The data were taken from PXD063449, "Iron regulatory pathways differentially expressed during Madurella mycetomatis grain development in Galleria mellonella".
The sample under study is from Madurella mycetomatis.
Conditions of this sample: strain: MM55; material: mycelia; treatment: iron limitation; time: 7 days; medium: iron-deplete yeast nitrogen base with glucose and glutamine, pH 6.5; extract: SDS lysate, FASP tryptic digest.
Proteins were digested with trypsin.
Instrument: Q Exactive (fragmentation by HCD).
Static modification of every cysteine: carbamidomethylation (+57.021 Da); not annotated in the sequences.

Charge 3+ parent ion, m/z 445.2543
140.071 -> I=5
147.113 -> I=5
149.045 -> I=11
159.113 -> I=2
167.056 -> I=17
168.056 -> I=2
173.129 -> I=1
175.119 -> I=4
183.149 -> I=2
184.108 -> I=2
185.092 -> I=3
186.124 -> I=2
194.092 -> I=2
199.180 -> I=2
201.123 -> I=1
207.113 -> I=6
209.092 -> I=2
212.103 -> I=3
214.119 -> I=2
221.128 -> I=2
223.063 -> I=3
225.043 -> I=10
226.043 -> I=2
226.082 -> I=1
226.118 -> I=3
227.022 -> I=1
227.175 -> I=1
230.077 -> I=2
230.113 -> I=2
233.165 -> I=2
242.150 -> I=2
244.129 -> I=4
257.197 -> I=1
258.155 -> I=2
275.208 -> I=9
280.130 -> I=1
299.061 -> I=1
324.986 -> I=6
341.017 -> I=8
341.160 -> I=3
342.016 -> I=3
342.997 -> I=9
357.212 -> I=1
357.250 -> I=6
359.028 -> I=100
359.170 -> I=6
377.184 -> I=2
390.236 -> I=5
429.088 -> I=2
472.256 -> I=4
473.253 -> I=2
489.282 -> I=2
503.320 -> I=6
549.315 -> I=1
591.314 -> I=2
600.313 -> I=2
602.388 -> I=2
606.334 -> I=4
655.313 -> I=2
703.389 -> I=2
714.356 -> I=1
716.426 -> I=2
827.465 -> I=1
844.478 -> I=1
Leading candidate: QTFLQNVIDKK
Confidence: very high
Mods: none; Calculated mass: 1332.7402 Da; Precursor mass error: +0.7 ppm; Matched intensity: 16%; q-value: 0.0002; Organism: Madurella mycetomatis; Measured neutral mass: 1332.741 Da; Termini: one end was not made by the enzyme; Order taken from the database: Q1-T2, L4-Q5
Identified fragments: 147.113: y1; 275.208: y2; 390.236: y3; 503.320: y4; 602.388: y5; 716.426: y6; 230.113: b2; 377.184: b3; 257.197: y2-H2O; 827.465: y7-NH3; 212.103: b2-H2O; 359.170: b3-H2O; 472.256: b4-H2O; 600.313: b5-H2O; 714.356: b6-H2O